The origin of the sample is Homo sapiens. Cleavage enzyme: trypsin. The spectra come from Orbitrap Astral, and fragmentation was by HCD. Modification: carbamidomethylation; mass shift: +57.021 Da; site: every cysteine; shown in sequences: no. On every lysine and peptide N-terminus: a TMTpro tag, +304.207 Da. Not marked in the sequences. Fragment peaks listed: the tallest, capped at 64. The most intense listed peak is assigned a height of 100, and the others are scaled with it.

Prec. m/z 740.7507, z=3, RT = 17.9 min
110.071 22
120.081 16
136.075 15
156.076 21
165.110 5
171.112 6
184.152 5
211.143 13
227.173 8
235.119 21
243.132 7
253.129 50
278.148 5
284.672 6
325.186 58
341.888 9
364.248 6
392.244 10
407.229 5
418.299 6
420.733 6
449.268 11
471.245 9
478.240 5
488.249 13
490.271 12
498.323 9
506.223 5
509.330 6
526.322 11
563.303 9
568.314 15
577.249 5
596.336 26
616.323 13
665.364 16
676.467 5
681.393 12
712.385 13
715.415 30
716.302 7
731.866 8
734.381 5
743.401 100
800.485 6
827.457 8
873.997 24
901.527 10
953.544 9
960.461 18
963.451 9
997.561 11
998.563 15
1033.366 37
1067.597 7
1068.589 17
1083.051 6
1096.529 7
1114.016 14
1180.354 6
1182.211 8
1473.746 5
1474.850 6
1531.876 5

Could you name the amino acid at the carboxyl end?
Histidine, i.e. H.

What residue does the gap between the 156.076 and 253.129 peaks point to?
The spacing comes out at 97.053. That corresponds to proline (P), residue mass 97.053.

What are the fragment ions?
156.08 = y1, 253.13 = y2, 392.24 = b1, 449.27 = b2, 596.34 = b3, 743.40 = b4, 953.54 = b6, 1067.60 = b7, 235.12 = y2-H2O, 364.25 = a1, 325.19 = internal PIN, 488.25 = internal PINY, 506.22 = internal NYVE, 110.07 = imm H, 120.08 = imm F, 136.08 = imm Y

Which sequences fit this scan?
SGFFPINYVEILVALPH
Posterior probability: 99%